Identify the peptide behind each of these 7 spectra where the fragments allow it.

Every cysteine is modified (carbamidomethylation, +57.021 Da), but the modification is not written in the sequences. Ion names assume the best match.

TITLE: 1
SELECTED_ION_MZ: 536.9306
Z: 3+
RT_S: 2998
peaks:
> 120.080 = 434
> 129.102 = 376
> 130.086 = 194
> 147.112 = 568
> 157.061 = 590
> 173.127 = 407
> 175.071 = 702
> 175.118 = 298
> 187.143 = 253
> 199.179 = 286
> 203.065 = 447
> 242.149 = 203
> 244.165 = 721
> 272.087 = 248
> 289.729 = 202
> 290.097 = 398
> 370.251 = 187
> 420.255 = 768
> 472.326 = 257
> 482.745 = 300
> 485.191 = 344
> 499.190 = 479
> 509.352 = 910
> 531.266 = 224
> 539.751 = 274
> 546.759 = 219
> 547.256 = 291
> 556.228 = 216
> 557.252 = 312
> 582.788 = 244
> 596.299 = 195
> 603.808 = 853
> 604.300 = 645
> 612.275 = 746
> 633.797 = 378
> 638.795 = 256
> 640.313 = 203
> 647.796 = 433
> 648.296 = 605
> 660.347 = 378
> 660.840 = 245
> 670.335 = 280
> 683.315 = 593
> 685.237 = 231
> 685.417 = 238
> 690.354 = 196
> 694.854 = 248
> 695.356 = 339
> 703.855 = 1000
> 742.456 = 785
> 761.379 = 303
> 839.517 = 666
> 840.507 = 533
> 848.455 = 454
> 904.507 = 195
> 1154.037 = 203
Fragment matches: 147.11 y1, 244.17 y2, 482.75 y10(2+), 547.26 y11(2+), 603.81 y12(2+), 660.35 y13(2+), 703.86 y14(2+), 761.38 y15(2+), 203.07 b2, 290.10 b3, 129.10 y1-18, 130.09 y1-17, 694.85 y14-18(2+), 695.36 y14-17(2+), 272.09 b3-18, 175.07 a2, 531.27 parent-17(3+)
Sequence: SDSIIEAGGELLAAPK and a calcium ion in place of two protons (+37.947 Da), position not fixed by the fragments [90%]
Organism: Caenorhabditis elegans

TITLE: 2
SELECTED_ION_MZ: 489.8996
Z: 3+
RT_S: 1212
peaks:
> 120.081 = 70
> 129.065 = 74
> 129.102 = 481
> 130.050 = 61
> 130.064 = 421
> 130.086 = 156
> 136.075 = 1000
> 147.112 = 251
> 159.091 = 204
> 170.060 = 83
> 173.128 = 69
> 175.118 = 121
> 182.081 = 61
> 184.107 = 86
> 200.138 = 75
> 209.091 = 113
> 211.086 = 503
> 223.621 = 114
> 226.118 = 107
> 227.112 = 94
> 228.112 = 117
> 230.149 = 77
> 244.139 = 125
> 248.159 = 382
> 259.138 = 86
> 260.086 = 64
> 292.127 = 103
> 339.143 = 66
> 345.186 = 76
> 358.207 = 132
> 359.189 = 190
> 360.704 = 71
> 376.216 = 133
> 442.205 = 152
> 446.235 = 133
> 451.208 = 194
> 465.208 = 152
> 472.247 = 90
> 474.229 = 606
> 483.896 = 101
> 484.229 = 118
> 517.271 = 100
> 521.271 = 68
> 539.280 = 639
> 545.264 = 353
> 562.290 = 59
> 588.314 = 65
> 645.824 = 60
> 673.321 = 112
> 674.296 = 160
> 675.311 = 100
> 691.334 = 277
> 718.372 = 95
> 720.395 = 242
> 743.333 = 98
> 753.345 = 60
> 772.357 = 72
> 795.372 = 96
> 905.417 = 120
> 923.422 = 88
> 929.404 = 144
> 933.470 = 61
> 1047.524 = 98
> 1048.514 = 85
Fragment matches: 147.11 y1, 248.16 y2, 376.22 y3, 539.28 y4, 923.42 y7, 244.14 b2, 345.19 b3, 474.23 b4, 545.26 b5, 743.33 b7, 929.40 b8, 465.21 b8(2+), 129.10 y1-18, 130.09 y1-17, 230.15 y2-18, 358.21 y3-18, 359.19 y3-17, 521.27 y4-18, 905.42 y7-18, 227.11 b2-17, 446.24 a4, 517.27 a5, 483.90 parent-18(3+), 292.13 int YQ, 136.08 imm. Y, 159.09 imm. W, 484.23 parent-18(3+) 13C
Sequence: SRTEAES[Dehydrated]WYQTK [85%] or SRTEAE[Dehydrated]SWYQTK [5%]
The fragments leave the site open.
Molecular formula: C64H94N18O22
Error: -1.4 ppm
Organism: Homo sapiens
Stretches of unproven order: S1-R2, E6-S7

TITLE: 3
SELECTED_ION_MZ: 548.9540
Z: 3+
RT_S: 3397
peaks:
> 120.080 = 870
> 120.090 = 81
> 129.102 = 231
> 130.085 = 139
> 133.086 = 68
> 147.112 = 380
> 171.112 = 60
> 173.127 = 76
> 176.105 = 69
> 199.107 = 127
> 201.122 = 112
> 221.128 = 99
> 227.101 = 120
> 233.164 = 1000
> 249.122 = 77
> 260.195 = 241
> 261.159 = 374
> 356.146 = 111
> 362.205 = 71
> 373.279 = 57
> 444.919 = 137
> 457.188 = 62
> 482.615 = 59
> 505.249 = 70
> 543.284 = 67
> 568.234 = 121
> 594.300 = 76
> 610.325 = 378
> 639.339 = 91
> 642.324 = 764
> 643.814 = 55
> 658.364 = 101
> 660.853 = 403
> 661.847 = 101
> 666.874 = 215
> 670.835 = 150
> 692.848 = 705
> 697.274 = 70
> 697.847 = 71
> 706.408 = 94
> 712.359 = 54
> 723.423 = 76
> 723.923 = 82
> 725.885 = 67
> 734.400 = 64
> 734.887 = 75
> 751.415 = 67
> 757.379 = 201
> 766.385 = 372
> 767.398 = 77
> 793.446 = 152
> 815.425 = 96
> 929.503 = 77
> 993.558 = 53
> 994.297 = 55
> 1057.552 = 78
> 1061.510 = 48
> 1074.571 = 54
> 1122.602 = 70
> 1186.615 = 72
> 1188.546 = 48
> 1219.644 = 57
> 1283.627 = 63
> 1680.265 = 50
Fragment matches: 147.11 y1, 260.20 y2, 373.28 y3, 706.41 y6, 793.45 y7, 1057.55 y9, 1283.63 y11, 642.32 y11(2+), 692.85 y12(2+), 766.39 y13(2+), 261.16 b2, 362.21 b3, 129.10 y1-18, 130.09 y1-17, 993.56 y9-64, 1122.60 y10-64, 1219.64 y11-64, 610.33 y11-64(2+), 660.85 y12-64(2+), 757.38 y13-18(2+), 233.16 a2, 543.28 parent-17(3+), 171.11 int TP-28, 173.13 int IS-28, 199.11 int TP, 201.12 int IS, 221.13 int FT-28, 227.10 int PE, 249.12 int FT, 120.08 imm. F
Sequence: IFTPEEISSM[Oxidation]VLLK with a sodium ion in place of a proton (+21.982 Da) (unlocalised) [90%]
Organism: Caenorhabditis elegans

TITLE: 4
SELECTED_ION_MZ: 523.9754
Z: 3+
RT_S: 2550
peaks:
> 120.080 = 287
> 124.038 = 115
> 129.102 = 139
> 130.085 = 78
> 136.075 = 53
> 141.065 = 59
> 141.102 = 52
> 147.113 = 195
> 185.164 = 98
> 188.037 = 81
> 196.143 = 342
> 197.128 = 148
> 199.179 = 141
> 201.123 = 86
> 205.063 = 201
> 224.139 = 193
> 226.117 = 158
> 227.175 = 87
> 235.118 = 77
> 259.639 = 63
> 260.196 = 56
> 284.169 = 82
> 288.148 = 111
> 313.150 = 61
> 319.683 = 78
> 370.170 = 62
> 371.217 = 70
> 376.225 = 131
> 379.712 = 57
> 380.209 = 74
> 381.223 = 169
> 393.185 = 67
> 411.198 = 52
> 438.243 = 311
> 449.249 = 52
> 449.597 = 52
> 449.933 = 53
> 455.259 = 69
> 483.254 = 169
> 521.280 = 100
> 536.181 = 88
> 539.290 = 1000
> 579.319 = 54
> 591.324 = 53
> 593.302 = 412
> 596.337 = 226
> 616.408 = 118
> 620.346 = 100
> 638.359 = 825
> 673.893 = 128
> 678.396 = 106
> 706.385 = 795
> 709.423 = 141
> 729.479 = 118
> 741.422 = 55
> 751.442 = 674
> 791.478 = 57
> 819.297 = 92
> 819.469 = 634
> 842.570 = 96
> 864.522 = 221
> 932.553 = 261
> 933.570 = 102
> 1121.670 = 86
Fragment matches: nothing assigned
Sequence: not identified

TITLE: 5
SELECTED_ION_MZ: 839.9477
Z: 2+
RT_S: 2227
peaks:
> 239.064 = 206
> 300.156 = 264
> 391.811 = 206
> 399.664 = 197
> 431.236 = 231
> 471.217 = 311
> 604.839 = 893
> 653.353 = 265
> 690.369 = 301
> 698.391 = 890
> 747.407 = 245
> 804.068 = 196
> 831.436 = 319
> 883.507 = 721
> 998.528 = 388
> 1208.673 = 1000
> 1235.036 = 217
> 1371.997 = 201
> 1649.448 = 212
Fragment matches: 431.24 y4, 698.39 y7, 883.51 y9, 998.53 y10, 1208.67 y12, 604.84 y12(2+), 690.37 y14(2+), 300.16 b3, 471.22 b5, 653.35 y13-17(2+), 831.44 parent-17(2+)
Sequence: DALGNPIDGKGPIANAR [90%]
Molecular formula: C71H119N23O24
Error: +0.6 ppm
Organism: Caenorhabditis elegans
Stretches of unproven order: D1-L3, G4-N5, P6-I7, G9-K10, G11-I13, A14-R17

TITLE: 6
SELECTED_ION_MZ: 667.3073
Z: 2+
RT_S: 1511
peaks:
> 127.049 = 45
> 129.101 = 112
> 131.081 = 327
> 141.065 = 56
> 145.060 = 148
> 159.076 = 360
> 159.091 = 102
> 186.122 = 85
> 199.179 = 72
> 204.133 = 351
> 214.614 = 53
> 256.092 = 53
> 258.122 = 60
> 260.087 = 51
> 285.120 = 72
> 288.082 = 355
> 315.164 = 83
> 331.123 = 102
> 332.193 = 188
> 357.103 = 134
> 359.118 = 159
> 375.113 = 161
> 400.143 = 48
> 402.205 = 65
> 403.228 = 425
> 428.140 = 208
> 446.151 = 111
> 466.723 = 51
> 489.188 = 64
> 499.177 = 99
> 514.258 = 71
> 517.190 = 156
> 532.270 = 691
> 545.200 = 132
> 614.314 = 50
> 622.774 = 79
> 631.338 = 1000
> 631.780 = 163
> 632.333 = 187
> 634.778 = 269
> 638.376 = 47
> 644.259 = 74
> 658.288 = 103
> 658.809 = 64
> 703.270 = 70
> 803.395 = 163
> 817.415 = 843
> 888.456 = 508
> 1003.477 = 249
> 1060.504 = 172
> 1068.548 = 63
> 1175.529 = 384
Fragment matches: 204.13 y2, 332.19 y3, 403.23 y4, 532.27 y5, 631.34 y6, 817.42 y7, 888.46 y8, 1003.48 y9, 1060.50 y10, 1175.53 y11, 631.78 y12(2+), 159.08 b2, 331.12 b4, 446.15 b5, 517.19 b6, 703.27 b7, 129.10 y1-18, 186.12 y2-18, 315.16 y3-17, 514.26 y5-18, 614.31 y6-17, 622.77 y12-18(2+), 141.07 b2-18, 256.09 b3-18, 428.14 b5-18, 499.18 b6-18, 131.08 a2, 489.19 a6, 658.29 parent-18(2+), 258.12 int AW, 260.09 int SN[Deamidated]G, 288.08 int N[Deamidated]GD, 359.12 int N[Deamidated]GDA, 375.11 int SN[Deamidated]GD, 159.09 imm. W
Sequence: ASN[Deamidated]GDAWVEAQGK [99%]
Molecular formula: C56H84N16O22
Error: +4.1 ppm
Organism: Caenorhabditis elegans
Stretches of unproven order: G12-K13

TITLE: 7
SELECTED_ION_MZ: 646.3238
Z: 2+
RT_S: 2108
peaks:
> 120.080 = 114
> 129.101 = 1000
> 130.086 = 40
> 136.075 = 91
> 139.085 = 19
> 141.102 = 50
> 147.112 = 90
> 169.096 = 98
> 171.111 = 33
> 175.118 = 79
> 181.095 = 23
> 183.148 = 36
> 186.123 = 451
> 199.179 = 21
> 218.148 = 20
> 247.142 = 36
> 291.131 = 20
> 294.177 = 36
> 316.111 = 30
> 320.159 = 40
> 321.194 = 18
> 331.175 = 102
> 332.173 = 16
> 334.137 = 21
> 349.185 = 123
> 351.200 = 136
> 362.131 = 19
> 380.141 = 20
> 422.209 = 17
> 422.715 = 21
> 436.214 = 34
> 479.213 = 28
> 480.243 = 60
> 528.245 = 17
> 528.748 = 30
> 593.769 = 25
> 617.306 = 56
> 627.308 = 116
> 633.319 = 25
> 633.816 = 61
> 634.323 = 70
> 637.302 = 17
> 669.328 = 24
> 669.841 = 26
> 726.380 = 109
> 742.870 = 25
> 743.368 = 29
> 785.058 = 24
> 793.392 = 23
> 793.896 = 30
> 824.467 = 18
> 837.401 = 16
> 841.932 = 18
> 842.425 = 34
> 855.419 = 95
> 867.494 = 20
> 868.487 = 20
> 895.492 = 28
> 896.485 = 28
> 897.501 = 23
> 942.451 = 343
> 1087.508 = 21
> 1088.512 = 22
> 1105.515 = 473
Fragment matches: 147.11 y1, 294.18 y2, 351.20 y3, 480.24 y4, 627.31 y5, 726.38 y6, 855.42 y7, 942.45 y8, 1105.52 y9, 617.31 y10(2+), 186.12 b2, 349.19 b3, 436.21 b4, 129.10 y1-18, 130.09 y1-17, 837.40 y7-18, 1087.51 y9-18, 169.10 b2-17, 331.18 b3-18, 321.19 a3, 637.30 parent-17(2+), 247.14 int VF, 334.14 int FEG, 362.13 int YSE-18, 380.14 int YSE, 479.21 int YSEV, 120.08 imm. F, 136.08 imm. Y, 1088.51 y9-18 13C
Sequence: GKYSEVFEGFK as its M+1 isotope [99%]
Molecular formula: C61H87N13O18
Organism: Caenorhabditis elegans
Stretches of unproven order: none

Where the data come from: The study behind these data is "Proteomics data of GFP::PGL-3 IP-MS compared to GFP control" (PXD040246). This sample is of Caenorhabditis elegans origin. Immunoprecipitation-mass spectrometry was used to identify protein components of PGL granules in heat-stressed Caenorhabditis elegans embryos. GFP::PGL-3 was pulled down with GFP-Trap beads from extracts of embryos grown at 26 °C and compared with a GFP-only control pull-down. The digesting enzyme was trypsin. Fragmentation: HCD; instrument: Orbitrap Exploris 480.